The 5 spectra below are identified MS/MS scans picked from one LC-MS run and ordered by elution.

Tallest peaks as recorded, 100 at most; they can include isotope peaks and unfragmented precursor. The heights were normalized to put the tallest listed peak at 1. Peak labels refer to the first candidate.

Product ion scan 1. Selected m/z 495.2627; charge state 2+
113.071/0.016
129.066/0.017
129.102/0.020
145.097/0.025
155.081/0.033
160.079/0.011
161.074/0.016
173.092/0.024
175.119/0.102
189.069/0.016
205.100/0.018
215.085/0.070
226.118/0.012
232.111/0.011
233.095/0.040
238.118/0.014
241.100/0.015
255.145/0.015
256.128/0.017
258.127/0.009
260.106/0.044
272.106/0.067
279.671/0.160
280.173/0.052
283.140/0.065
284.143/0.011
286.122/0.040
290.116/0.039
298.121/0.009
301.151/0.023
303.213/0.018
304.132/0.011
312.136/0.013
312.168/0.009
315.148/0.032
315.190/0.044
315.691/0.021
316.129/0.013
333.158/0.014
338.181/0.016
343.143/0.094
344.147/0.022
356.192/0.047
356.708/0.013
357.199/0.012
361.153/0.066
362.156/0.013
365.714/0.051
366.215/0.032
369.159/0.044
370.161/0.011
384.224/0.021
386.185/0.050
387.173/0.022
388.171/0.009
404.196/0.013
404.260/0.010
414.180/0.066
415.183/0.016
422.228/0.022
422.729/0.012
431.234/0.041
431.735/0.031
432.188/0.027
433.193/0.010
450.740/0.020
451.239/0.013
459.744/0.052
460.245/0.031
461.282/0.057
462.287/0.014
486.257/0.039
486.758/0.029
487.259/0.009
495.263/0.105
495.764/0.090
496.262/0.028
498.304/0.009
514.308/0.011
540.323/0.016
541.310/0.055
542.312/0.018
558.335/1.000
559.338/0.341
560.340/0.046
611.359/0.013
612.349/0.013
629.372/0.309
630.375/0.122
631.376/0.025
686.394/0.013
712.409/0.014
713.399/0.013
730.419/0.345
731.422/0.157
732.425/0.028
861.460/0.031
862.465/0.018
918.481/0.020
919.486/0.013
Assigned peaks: 175.119 [y1], 303.213 [y2], 404.260 [y3], 461.282 [y4], 558.335 [y5], 279.671 [y5^2], 629.372 [y6], 315.190 [y6^2], 730.419 [y7], 365.714 [y7^2], 861.460 [y8], 431.234 [y8^2], 918.481 [y9], 459.744 [y9^2], 129.066 [b2], 260.106 [b3], 361.153 [b4], 432.188 [b5], 540.323 [y5-H2O], 541.310 [y5-NH3], 611.359 [y6-H2O], 612.349 [y6-NH3], 712.409 [y7-H2O], 713.399 [y7-NH3], 356.708 [y7-H2O^2], 422.228 [y8-H2O^2], 450.740 [y9-H2O^2], 343.143 [b4-H2O], 414.180 [b5-H2O], 232.111 [a3], 333.158 [a4], 404.196 [a5], 486.257 [precursor-H2O^2], 495.263 [precursor^2], 145.097 [int. TA-CO], 155.081 [int. PG], 161.074 [int. GM-CO], 173.092 [int. TA], 189.069 [int. GM], 205.100 [int. MT-CO], 215.085 [int. MT-H2O], 226.118 [int. APG], 233.095 [int. MT], 238.118 [int. PGT-H2O], 256.128 [int. PGT], 272.106 [int. GMT-H2O], 286.122 [int. MTA-H2O], 290.116 [int. GMT], 304.132 [int. MTA], 384.224 [int. PGTK], 280.173 [y5^2 isotope], 315.691 [y6^2 isotope], 344.147 [b4-H2O isotope], 362.156 [b4 isotope], 366.215 [y7^2 isotope], 415.183 [b5-H2O isotope], 422.729 [y8-H2O^2 isotope], 431.735 [y8^2 isotope], 433.193 [b5 isotope], 451.239 [y9-H2O^2 isotope], 460.245 [y9^2 isotope], 462.287 [y4 isotope], 486.758 [precursor-H2O^2 isotope], 487.259 [precursor-H2O^2 2nd isotope], 495.764 [precursor^2 isotope], 496.262 [precursor^2 2nd isotope], 542.312 [y5-NH3 isotope], 559.338 [y5 isotope], 560.340 [y5 2nd isotope], 630.375 [y6 isotope], 631.376 [y6 2nd isotope], 731.422 [y7 isotope], 732.425 [y7 2nd isotope], 862.465 [y8 isotope], 919.486 [y9 isotope]
Sequence: AGMTAPGTKR
Reliability: 0.99
Share of listed intensity explained: 90%
Precursor neutral mass: 988.511 Da

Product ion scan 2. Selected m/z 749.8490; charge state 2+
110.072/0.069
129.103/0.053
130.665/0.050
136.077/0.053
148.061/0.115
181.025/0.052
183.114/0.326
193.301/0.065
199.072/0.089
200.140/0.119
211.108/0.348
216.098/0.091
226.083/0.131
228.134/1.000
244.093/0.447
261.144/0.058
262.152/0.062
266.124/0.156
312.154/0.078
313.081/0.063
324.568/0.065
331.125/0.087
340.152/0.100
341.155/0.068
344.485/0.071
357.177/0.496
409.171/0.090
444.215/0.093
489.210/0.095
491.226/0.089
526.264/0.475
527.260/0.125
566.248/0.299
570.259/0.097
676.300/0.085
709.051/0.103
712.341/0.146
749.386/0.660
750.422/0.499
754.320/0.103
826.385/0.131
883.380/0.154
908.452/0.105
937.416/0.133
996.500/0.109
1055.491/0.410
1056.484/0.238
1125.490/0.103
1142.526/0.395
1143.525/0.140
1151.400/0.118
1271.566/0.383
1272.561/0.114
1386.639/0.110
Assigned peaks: 148.061 [y1], 261.144 [y2], 526.264 [y4], 712.341 [y5], 826.385 [y6], 1055.491 [y8], 1142.526 [y9], 1271.566 [y10], 228.134 [b2], 357.177 [b3], 444.215 [b4], 937.416 [y7-NH3], 1125.490 [y9-NH3], 211.108 [b2-NH3], 340.152 [b3-NH3], 200.140 [a2], 216.098 [int. NE-CO], 226.083 [int. NE-H2O], 244.093 [int. NE], 266.124 [int. HQ], 331.125 [int. NES], 566.248 [int. QNWH], 110.072 [imm H], 1143.525 [y9 isotope], 1272.561 [y10 isotope]
Sequence: INESTQNWHQLE
Reliability: 0.99
Share of listed intensity explained: 61%
Precursor neutral mass: 1497.683 Da

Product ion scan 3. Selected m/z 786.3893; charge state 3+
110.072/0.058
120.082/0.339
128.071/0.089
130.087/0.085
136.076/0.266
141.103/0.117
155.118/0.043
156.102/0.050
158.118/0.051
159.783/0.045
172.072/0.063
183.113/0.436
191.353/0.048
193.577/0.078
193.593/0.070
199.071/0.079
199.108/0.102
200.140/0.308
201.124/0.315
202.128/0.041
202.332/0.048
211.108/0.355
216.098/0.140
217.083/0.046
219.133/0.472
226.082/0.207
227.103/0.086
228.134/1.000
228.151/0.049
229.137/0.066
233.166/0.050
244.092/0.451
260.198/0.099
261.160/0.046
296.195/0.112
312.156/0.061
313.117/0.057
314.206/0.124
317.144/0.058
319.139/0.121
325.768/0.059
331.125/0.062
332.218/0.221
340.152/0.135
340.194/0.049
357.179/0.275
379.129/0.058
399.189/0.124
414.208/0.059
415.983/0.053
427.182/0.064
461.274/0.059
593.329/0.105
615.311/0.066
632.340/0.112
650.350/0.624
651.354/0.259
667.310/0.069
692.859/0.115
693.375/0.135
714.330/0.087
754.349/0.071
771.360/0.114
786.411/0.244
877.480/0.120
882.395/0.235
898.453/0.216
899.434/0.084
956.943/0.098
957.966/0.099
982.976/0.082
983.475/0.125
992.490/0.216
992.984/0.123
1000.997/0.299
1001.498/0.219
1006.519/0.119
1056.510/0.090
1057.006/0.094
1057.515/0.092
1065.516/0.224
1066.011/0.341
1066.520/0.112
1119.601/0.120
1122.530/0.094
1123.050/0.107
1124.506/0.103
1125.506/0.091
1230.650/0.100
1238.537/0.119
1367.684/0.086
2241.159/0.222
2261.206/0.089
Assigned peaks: 593.329 [y5], 650.350 [y6], 877.480 [y8], 1006.519 [y9], 1119.601 [y10], 692.859 [y12^2], 1000.997 [y17^2], 1065.516 [y18^2], 1122.530 [y19^2], 228.134 [b2], 357.179 [b3], 1238.537 [b10], 201.124 [y2-NH3], 314.206 [y3-NH3], 461.274 [y4-NH3], 1230.650 [y11-NH3], 1367.684 [y12-NH3], 898.453 [y15-NH3^2], 992.490 [y17-NH3^2], 1056.510 [y18-H2O^2], 211.108 [b2-NH3], 340.152 [b3-NH3], 427.182 [b4-NH3], 667.310 [b11-H2O^2], 200.140 [a2], 199.071 [int. ES-H2O], 216.098 [int. NE-CO], 217.083 [int. ES], 226.082 [int. NE-H2O], 233.166 [int. FI-CO], 244.092 [int. NE], 261.160 [int. FI], 317.144 [int. STQ], 331.125 [int. NES], 110.072 [imm H], 120.082 [imm F], 202.128 [y2-NH3 isotope], 229.137 [b2 isotope], 651.354 [y6 isotope], 992.984 [y17-NH3^2 isotope], 1001.498 [y17^2 isotope], 1057.006 [y18-H2O^2 isotope], 1057.515 [y18-H2O^2 2nd isotope], 1066.011 [y18^2 isotope], 1066.520 [y18^2 2nd isotope]
Sequence: INESTQNWHQLENIGN[+0.9840]FIKA
Reliability: 0.90
Share of listed intensity explained: 60%
Precursor neutral mass: 2356.146 Da

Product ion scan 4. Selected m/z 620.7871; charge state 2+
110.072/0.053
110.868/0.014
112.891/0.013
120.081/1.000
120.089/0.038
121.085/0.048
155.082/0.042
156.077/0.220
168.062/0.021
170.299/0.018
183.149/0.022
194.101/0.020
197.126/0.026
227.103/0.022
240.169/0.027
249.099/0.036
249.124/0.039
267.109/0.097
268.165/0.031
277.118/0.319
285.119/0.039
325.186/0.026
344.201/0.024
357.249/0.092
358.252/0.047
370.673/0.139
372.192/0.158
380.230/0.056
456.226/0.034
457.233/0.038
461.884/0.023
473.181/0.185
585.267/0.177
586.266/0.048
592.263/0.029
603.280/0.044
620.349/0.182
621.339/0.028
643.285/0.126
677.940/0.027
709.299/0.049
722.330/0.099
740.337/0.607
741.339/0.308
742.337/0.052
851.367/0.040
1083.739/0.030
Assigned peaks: 156.077 [y1], 285.119 [y2], 473.181 [y4], 643.285 [y6], 740.337 [y7], 370.673 [y7^2], 372.192 [b3], 267.109 [y2-H2O], 722.330 [y7-H2O], 851.367 [y8-H2O], 197.126 [a2], 155.082 [int. PG], 227.103 [int. EP], 249.124 [int. FE-CO], 268.165 [int. PGL], 277.118 [int. FE], 325.186 [int. PGLG], 456.226 [int. PGLGM], 585.267 [int. PGLGME], 110.072 [imm H], 120.081 [imm F], 121.085 [imm F isotope], 586.266 [int. PGLGME isotope], 741.339 [y7 isotope], 742.337 [y7 2nd isotope]
Sequence: [-17.0265]-QIFEPGLGMEH
Reliability: 0.99
Share of listed intensity explained: 82%
Precursor neutral mass: 1239.560 Da

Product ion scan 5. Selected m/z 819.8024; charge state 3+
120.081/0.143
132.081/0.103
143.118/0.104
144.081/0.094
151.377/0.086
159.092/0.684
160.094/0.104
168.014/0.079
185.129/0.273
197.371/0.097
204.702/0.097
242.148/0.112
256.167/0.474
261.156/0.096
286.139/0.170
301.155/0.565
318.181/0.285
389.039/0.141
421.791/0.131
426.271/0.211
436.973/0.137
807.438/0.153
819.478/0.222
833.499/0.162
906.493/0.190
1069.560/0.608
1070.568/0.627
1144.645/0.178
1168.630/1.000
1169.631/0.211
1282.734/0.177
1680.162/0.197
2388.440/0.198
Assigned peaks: 318.181 [y2], 807.438 [y5], 906.493 [y6], 1069.560 [y7], 1168.630 [y8], 185.129 [b2], 256.167 [b3], 426.271 [b5], 242.148 [int. AAV], 120.081 [imm F], 159.092 [imm W], 160.094 [imm W isotope], 1070.568 [y7 isotope], 1169.631 [y8 isotope]
Sequence: LAAVAVFFIMLIVYVRFWWL
Reliability: 0.90
Share of listed intensity explained: 63%
Precursor neutral mass: 2456.385 Da

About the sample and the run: Sampled organism(s): Homo sapiens. The method of fragmentation was HCD.